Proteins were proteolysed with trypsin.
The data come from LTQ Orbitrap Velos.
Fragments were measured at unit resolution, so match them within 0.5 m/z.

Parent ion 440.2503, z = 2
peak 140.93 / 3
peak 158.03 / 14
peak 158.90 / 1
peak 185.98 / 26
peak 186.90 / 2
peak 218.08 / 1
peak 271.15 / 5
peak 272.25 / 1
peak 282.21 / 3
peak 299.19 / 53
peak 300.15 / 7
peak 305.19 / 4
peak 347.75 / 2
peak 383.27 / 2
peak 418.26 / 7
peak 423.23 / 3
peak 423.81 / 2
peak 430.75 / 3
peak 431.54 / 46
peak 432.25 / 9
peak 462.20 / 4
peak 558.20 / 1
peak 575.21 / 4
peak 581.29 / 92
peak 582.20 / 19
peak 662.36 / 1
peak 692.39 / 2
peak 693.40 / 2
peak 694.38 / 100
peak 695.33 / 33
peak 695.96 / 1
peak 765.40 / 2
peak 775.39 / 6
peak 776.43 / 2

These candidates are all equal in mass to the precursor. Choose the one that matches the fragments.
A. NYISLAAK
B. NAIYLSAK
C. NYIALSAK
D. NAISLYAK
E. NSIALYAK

Which one? B, NAIYLSAK. Matched b and y ions: 4 for A, 13 for B, 8 for C, 9 for D and 4 for E.

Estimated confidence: high, 99%
Ions assigned: y2 = 218.08; y3 = 305.19; y4 = 418.26; y5 = 581.29; y6 = 694.38; y7++ = 383.27; b2 = 185.98; b3 = 299.19; b4 = 462.20; b5 = 575.21; b6 = 662.36; b3-NH3 = 282.21; a2 = 158.03; a3 = 271.15; precursor-H2O++ = 431.54; y5 isotope = 582.20; y6 isotope = 695.33